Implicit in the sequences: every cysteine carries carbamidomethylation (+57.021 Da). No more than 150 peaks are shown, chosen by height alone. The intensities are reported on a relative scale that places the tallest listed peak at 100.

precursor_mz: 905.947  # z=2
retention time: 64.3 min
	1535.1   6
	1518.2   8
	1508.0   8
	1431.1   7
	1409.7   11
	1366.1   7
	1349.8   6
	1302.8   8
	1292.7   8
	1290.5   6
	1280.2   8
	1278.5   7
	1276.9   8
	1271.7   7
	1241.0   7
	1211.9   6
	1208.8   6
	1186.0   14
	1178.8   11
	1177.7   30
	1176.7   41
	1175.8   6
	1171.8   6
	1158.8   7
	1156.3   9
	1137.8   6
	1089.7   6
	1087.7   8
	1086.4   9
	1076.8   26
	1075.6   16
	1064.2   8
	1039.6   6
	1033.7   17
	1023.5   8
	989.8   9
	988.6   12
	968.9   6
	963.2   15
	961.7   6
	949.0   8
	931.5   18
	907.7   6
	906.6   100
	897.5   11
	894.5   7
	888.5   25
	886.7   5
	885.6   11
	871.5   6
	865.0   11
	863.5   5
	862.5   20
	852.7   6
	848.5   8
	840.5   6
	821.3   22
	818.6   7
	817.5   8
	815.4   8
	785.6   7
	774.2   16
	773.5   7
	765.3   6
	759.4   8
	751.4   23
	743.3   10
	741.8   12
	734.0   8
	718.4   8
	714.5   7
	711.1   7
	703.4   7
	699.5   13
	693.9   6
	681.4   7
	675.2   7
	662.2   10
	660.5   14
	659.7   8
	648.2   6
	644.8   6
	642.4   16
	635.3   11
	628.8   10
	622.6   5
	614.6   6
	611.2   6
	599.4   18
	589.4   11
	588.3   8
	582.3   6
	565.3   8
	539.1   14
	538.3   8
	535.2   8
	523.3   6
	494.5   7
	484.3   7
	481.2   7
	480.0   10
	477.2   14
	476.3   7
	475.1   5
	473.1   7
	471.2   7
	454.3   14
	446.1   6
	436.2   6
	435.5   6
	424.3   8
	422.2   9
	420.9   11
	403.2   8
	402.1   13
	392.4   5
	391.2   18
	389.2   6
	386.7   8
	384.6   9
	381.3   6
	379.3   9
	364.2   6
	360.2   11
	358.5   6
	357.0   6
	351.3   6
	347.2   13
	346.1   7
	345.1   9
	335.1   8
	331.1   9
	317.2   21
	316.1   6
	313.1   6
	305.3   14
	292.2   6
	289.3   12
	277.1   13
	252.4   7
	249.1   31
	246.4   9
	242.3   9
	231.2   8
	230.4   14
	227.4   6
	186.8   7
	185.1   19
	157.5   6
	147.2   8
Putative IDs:
1. IYSGTLTSGSYVYNASK - confident
Molecular formula: C81H123N19O28; Cleavages seen: 10 of 16; From protein: Elongation factor G (fusA, Q9RXK5); Location: 338-354; Neutral mass: 1809.879 Da
Fragment annotation: [(1176.7, "y11"), (249.1, "a2"), (1177.7, "y11 iso1"), (862.5, "b9-H2O"), (931.5, "y8"), (1075.6, "y10"), (305.3, "y3"), (277.1, "b2"), (988.6, "y9"), (635.3, "b6"), (989.8, "y9 iso1"), (147.2, "y1"), (718.4, "b7-H2O"), (681.4, "y6"), (582.3, "y5"), (364.2, "b3"), (863.5, "b9-H2O iso1")]

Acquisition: Digestion enzyme: trypsin. Fragmentation | HCD. The fragment scans are low resolution (about ±0.5 m/z).